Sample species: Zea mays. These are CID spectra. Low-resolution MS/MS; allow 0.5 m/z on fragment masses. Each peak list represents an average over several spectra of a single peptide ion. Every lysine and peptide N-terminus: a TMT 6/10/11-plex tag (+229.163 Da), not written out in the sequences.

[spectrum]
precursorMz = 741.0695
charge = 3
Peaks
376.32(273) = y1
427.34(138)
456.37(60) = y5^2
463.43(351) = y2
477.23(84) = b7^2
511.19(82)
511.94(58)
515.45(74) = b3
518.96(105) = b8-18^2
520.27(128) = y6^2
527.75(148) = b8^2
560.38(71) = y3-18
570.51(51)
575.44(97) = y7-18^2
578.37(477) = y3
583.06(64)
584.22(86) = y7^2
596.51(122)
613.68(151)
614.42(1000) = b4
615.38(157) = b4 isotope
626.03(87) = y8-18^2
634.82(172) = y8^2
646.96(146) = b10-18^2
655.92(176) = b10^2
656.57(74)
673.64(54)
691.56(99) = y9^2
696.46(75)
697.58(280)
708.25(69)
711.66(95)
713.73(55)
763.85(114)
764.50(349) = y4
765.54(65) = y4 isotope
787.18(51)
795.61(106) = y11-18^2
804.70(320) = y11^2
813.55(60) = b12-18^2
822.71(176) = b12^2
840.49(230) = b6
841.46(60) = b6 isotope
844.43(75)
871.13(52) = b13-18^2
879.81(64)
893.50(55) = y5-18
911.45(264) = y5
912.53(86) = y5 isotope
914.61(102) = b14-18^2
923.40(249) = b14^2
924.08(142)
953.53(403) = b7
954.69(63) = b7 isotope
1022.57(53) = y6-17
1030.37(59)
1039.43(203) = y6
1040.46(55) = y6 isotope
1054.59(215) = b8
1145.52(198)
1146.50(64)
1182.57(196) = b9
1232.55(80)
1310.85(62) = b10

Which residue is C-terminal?
That is lysine (K).

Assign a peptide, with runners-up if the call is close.
ALTVPELTQQM[+15.9949]WDSK 0.98

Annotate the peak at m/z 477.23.
m/z 477.23 is identified as b7^2, representing the first 7 residues (ALTVPEL), charge 2+.

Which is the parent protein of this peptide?
Tubulin beta-7 chain (TUBB7, Q41784), residues 283 to 297.

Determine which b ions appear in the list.
b3, b4, b6, b7, b8, b9, b10, b12 and b14.